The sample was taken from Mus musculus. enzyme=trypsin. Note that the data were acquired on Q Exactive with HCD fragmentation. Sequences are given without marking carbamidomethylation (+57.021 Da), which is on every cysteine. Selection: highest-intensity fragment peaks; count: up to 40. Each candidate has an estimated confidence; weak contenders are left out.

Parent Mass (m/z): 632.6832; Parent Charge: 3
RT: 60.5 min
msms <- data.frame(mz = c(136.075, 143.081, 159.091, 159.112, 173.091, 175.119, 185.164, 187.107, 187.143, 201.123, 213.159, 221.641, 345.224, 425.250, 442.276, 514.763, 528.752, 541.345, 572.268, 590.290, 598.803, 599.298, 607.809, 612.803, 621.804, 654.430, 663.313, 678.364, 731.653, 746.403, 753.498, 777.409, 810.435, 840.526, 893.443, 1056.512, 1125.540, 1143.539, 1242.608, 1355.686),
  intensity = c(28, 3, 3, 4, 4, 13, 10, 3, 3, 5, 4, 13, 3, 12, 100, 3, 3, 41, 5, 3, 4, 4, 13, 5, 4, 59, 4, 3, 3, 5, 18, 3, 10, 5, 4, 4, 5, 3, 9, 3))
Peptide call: IDLHK(gg)GDYSVLVPGLR
Confidence: 99%
Elemental formula: C85H138N24O25; Bond coverage: 8 of 15; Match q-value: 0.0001; Species: Mus musculus
Peak identities:
  136.08 Y immonium
  159.11 SV-CO internal
  175.12 y1
  185.16 VL-CO internal
  187.11 SV internal
  201.12 a2
  213.16 VL internal
  221.64 y4 2+
  345.22 y3
  425.25 y4-NH3
  442.28 y4
  528.75 b8 2+
  541.35 y5
  572.27 b9 2+
  612.80 b10-H2O 2+
  621.80 b10 2+
  654.43 y6
  753.50 y7
  840.53 y8
  893.44 b7
  1056.51 b8
  1125.54 b9-H2O
  1143.54 b9
  1242.61 b10
  1355.69 b11